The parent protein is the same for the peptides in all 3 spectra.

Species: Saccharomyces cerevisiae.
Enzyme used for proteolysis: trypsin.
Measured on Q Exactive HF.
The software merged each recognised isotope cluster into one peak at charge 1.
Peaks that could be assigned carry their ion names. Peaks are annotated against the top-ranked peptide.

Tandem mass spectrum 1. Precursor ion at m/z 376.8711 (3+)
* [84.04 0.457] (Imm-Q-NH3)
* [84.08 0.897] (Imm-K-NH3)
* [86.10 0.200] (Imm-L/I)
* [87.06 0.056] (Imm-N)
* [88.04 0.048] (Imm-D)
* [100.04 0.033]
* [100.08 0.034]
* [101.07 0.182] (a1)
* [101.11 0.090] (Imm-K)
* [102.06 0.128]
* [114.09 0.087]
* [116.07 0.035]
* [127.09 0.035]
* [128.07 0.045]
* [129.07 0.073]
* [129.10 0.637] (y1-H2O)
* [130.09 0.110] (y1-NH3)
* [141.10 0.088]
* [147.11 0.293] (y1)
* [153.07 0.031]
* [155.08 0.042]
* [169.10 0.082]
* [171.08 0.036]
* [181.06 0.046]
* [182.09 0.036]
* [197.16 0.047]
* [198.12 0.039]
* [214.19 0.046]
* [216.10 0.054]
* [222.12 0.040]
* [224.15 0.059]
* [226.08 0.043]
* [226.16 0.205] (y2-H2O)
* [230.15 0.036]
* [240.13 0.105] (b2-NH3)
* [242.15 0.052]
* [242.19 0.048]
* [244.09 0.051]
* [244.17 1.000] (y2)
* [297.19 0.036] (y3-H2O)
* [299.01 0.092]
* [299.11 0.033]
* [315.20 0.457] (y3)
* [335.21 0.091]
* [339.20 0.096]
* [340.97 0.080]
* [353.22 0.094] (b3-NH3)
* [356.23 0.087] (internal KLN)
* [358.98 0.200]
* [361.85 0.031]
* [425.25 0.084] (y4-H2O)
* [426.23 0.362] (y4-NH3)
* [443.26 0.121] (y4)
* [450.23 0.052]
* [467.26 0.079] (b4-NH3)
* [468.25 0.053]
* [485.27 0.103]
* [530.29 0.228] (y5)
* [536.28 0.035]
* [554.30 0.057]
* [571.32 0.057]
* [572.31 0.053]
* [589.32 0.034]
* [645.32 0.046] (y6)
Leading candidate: QKLNDSQAPK - 0.99

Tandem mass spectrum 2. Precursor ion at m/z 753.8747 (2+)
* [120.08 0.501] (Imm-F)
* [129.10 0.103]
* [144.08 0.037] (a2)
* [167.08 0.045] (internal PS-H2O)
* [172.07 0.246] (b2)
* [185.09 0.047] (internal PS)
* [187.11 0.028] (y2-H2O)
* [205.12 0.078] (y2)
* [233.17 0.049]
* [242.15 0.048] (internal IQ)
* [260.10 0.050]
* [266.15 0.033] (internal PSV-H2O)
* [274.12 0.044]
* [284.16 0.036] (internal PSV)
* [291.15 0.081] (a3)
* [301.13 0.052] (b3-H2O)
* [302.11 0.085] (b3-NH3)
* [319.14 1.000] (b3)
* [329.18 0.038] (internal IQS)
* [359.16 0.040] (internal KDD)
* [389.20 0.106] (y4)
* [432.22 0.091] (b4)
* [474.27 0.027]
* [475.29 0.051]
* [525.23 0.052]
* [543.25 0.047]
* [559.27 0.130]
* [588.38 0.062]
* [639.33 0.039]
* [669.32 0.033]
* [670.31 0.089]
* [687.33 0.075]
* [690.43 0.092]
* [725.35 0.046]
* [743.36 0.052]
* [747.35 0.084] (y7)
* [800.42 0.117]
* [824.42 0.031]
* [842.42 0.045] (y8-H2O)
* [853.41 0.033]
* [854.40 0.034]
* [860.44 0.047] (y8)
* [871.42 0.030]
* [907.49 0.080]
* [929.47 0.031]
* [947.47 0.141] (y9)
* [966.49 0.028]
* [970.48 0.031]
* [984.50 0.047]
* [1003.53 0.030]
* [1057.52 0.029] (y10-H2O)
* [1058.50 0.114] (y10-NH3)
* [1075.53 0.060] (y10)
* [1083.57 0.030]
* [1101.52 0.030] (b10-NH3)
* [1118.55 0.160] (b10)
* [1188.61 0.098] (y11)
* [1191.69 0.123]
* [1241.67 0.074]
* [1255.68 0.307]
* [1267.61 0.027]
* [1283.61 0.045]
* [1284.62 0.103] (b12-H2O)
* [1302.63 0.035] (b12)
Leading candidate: NGFIQSLKDDPSVS - 0.99

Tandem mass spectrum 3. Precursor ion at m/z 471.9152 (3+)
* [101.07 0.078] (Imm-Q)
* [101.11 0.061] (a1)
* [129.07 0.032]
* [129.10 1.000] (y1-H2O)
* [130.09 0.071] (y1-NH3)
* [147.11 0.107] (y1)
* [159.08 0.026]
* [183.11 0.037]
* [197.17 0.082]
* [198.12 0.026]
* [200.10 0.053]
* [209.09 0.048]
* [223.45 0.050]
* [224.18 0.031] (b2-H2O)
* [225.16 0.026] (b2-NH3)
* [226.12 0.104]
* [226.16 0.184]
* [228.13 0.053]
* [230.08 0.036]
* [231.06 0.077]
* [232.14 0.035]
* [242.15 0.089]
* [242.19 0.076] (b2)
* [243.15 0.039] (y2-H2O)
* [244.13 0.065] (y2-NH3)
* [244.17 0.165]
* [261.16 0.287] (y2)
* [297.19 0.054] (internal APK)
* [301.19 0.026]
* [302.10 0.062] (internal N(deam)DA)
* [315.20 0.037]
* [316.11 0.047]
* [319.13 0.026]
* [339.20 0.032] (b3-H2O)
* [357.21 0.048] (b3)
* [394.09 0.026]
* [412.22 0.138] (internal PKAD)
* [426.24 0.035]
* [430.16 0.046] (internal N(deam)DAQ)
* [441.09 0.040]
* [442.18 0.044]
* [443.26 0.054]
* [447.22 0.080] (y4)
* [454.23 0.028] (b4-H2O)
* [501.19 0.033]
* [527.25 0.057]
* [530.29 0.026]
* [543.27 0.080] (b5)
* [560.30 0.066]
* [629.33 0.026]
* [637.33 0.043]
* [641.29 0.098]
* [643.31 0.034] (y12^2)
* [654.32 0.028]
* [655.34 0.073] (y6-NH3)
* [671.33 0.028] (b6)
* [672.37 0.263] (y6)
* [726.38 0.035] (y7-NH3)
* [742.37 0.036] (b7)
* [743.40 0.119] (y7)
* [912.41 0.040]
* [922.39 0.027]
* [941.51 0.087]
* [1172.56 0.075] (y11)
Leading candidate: KLN(deam)DAQAPKADNK - 0.95

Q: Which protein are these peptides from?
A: Immunoglobulin G-binding protein A (spa, P38507, Staphylococcus aureus).

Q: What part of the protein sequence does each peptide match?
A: QKLNDSQAPK (83-92), KLNDAQAPKADNK (261-273), NGFIQSLKDDPSVS (297-310).

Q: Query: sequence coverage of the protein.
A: 37/508 residues (7%).